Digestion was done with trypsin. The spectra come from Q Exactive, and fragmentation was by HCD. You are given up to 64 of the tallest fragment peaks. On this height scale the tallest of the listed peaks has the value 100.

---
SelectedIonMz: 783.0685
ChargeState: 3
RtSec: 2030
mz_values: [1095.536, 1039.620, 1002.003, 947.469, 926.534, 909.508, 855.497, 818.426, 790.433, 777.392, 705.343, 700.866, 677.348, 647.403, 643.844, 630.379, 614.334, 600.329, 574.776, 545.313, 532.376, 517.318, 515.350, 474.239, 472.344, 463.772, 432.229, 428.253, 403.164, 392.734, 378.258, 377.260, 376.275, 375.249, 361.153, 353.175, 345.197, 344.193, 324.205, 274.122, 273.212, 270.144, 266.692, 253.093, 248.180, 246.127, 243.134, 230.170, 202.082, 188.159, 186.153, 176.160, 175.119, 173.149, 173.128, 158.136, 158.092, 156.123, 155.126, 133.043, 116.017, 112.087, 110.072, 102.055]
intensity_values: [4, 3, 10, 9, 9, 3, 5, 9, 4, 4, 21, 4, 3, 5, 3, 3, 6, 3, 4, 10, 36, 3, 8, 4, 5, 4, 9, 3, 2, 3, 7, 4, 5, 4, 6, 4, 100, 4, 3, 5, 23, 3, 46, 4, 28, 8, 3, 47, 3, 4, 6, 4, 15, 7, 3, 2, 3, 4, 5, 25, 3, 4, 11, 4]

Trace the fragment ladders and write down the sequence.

Given a precursor m/z of 783.0685 and a charge of 3+, the neutral mass equals 2346.184 Da.

y series read C-terminus first; origin at water plus a proton (19.018):
y1 175.119: +156.101 = R
y2 532.376: +357.257 = K(+229.16)
y3 647.403: +115.027 = D
y5 855.497: +208.094 = tentatively A + H, order unknown
y6 926.534: +71.037 = A
y7 1039.620: +113.086 = L/I
Delta mass, final y ion to intact peptide (MH+): 1307.57 = an unread stretch

We read the b series from the N-terminus, starting from a proton (1.007):
b1 345.197: +344.190 = tentatively D, after taking off the terminal +229.16
b2 432.229: +87.032 = S
b3 545.313: +113.084 = L/I
b4 705.343: +160.030 = C(+57.02)
b5 818.426: +113.083 = L/I
b6 947.469: +129.043 = E

The complement of y 1039.620 lies 361.11 from b 947.469: an unread stretch

These steps get as far as <344.190>SLC(cam)LE<361.11>LA<208.094>DK(tmt)R, leaving the gaps open. L stands for leucine or isoleucine, which have the same mass.

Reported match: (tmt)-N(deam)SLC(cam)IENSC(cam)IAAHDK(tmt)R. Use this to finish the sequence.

The gap of 344.190 is (tmt)-N(deam), calculated 344.190.
The gap of 361.11 is NSC(cam), calculated 361.106.
The gap of 208.094 is AH, calculated 208.096.
The whole peptide comes to 2346.183 Da, against 2346.184 measured.

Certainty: 99%
Peak labels: 345.197 b1 | 230.170 tag ion | 266.692 y2 2+ | 532.376 y2 | 133.043 imm(C(cam)) | 705.343 b4 | 175.119 y1 | 110.072 imm(H) | 1002.003 y15 2+ | 545.313 b3 | 818.426 b5 | 926.534 y6 | 432.229 b2 | 947.469 b6 | 515.350 y2-NH3 | 246.127 internal-LC(cam)-CO | 361.153 internal-SLC(cam) | 274.122 internal-LC(cam) | 855.497 y5 | 647.403 y3 | 102.055 imm(E) | 777.392 precursor-NH3 3+ | 463.772 y6 2+ | 253.093 internal-HD | 700.866 y10 2+ | 112.087 imm(R-NH3) | 474.239 internal-SLC(cam)I | 790.433 a5 | 677.348 a4 | 517.318 a3 | 428.253 y5 2+ | 643.844 y9 2+ | 909.508 y6-NH3 | 630.379 y3-NH3 | 202.082 internal-NS | 1039.620 y7 | 324.205 y3 2+ | 392.734 y4 2+ | 600.329 y8 2+ | 158.092 y1-NH3 | 243.134 internal-IE | 403.164 internal-C(cam)IE